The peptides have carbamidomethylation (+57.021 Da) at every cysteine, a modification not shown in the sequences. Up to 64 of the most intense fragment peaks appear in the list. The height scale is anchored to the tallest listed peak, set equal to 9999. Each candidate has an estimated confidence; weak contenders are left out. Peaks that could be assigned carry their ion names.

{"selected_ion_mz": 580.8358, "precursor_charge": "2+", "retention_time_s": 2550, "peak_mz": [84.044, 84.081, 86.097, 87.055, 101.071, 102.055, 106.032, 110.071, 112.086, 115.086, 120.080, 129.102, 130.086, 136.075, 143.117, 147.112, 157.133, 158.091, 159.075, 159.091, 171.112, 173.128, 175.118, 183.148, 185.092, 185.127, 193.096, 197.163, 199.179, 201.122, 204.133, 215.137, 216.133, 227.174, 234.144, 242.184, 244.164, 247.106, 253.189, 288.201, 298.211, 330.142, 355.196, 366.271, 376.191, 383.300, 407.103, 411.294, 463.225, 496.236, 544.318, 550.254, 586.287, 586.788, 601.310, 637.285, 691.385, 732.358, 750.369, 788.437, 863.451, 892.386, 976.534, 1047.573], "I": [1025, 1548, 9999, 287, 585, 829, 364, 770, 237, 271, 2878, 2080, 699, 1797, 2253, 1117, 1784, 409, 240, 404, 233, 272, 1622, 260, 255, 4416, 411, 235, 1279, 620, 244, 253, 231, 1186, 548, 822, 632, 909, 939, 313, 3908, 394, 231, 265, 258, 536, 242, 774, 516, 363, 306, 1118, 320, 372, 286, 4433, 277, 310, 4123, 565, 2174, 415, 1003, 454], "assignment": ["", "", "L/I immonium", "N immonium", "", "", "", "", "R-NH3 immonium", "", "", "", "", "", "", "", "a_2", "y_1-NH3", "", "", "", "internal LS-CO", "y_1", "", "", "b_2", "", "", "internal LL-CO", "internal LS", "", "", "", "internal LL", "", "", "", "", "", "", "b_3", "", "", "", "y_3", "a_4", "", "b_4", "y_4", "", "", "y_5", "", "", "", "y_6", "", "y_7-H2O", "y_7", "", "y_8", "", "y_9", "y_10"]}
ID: IALLLSSSSNR, probability 99%
Modifications: none | Bonds covered: 9 of 10 | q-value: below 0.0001 | Species: Phaeodactylum tricornutum | Precursor neutral mass: 1159.657 Da | Stretches of unproven order: S9-N10

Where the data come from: Sample: Phaeodactylum tricornutum. Experimental condition: material: cells. Protease for the digest: trypsin. What were the spectra measured on? Q Exactive Plus.